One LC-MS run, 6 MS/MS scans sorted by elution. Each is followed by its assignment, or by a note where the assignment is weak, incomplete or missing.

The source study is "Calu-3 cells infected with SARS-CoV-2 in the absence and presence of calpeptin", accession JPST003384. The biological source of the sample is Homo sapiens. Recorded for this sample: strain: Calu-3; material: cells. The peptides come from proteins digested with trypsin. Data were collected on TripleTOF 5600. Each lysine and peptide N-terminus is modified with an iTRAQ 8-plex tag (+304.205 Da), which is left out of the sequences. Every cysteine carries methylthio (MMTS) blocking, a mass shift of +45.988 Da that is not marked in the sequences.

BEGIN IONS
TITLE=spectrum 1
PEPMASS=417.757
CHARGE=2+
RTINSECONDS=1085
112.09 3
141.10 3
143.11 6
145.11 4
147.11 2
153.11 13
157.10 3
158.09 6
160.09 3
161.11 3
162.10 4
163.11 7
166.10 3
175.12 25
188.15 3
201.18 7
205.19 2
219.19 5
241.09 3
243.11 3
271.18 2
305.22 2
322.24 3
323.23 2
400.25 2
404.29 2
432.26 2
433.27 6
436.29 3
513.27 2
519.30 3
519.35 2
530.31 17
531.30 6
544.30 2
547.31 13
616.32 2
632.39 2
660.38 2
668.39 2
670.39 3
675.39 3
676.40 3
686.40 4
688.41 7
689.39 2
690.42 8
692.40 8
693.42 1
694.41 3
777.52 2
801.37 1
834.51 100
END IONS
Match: unassigned

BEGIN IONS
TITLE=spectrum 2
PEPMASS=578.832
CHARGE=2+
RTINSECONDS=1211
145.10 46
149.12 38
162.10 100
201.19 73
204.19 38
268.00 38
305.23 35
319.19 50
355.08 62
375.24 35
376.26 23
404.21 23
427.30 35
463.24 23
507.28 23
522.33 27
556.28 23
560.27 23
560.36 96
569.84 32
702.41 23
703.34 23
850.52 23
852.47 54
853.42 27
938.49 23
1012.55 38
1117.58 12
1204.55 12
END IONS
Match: none found

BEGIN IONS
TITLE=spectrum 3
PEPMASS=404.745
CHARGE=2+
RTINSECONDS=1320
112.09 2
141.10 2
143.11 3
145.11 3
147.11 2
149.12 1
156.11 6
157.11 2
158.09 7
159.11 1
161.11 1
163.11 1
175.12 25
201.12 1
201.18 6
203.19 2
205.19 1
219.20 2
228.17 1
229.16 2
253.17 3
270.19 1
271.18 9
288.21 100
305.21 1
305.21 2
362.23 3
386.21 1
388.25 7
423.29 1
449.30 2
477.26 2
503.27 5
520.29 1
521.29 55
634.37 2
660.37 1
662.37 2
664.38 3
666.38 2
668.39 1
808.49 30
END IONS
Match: unknown

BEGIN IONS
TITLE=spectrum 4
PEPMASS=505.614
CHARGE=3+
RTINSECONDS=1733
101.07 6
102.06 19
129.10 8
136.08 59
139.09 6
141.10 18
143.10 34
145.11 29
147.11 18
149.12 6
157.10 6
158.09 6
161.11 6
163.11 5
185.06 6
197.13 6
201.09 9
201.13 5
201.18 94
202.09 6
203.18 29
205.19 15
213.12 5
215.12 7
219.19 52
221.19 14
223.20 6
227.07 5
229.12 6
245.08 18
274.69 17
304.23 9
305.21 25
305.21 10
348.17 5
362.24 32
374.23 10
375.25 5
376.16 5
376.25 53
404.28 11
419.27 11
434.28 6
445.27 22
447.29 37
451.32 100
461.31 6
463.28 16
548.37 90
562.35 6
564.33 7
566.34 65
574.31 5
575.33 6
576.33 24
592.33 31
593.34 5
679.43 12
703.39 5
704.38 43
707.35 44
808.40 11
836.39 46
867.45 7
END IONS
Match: GTEDELDK (0.90)
Formula: C50[13C]14H107N15[15N]2O24
Share of listed intensity explained: 30%
Ion assignments: intact tag (305.21), b1 (362.24), b2-H2O (445.27), y1 (451.32), b2 (463.28), a3 (564.33), y2 (566.34), b3-H2O (574.31), b3 (592.33), y3 (679.43), b4 (707.35), b5 (836.39)

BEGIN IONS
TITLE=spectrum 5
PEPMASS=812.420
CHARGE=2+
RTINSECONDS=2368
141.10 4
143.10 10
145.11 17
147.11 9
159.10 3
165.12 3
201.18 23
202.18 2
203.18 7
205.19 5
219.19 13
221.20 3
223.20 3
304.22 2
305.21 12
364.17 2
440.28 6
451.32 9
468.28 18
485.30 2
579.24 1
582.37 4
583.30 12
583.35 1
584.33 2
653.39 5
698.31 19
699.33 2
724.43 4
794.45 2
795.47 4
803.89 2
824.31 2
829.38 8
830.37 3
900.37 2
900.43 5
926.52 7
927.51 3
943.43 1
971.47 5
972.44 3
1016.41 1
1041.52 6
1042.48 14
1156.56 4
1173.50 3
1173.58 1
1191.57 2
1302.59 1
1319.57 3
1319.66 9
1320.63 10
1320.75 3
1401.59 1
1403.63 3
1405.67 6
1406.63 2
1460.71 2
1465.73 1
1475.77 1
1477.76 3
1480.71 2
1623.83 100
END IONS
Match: YDDMAAAMK (0.99)
Formula: C56[13C]14H114N16[15N]2O21S2
Share of listed intensity explained: 50%
Ion assignments: intact tag (305.21), a1 (440.28), y1 (451.32), b1 (468.28), b2 (583.30), y3 (653.39), y4 (724.43), y5 (795.47), p-NH3++ (803.89), b4 (829.38), y6 (926.52), y7 (1041.52), b7 (1042.48), y8 (1156.56), b8 (1173.50), p (1623.83)

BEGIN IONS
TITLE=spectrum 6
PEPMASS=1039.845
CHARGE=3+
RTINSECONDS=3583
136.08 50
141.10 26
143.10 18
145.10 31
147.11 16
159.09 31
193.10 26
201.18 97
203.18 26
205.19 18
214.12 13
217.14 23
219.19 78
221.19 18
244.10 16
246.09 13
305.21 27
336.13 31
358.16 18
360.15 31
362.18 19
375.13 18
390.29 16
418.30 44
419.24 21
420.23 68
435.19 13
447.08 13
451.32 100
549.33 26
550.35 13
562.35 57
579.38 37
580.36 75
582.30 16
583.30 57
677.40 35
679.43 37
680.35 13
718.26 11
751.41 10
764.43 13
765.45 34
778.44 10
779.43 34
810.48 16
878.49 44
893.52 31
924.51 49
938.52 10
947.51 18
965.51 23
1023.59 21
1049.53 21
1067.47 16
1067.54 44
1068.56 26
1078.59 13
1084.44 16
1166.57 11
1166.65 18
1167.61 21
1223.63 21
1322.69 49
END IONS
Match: unassigned